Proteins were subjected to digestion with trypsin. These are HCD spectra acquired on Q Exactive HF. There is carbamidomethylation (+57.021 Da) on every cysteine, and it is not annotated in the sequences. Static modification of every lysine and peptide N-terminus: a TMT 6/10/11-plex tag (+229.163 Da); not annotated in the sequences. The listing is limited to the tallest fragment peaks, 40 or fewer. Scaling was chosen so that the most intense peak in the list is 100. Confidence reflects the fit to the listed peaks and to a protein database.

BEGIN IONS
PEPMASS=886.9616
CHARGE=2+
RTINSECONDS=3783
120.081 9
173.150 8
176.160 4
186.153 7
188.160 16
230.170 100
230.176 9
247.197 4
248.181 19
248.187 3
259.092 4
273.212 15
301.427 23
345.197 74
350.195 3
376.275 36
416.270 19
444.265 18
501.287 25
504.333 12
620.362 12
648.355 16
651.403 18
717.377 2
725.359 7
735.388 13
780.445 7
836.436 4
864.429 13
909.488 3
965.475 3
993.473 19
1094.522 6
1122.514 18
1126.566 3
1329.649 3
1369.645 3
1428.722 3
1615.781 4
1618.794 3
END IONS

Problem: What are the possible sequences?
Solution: DVGFSEEEFQK
Posterior probability: 99%

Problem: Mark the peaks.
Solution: {"tag ion": 230.170, "b1": 345.197, "y1": 376.275, "b3": 501.287, "b7": 993.473, "a2": 416.270, "b2": 444.265, "y3": 651.403, "b8": 1122.514, "b4": 648.355, "b6": 864.429, "b5": 735.388, "y2": 504.333, "a4": 620.362, "F immonium": 120.081, "y4": 780.445, "a8": 1094.522, "internal-EE": 259.092, "a6": 836.436, "y10": 1428.722, "y9": 1329.649, "y5": 909.488, "a7": 965.475, "b5-H2O": 717.377}

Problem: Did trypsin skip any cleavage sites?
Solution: There are none.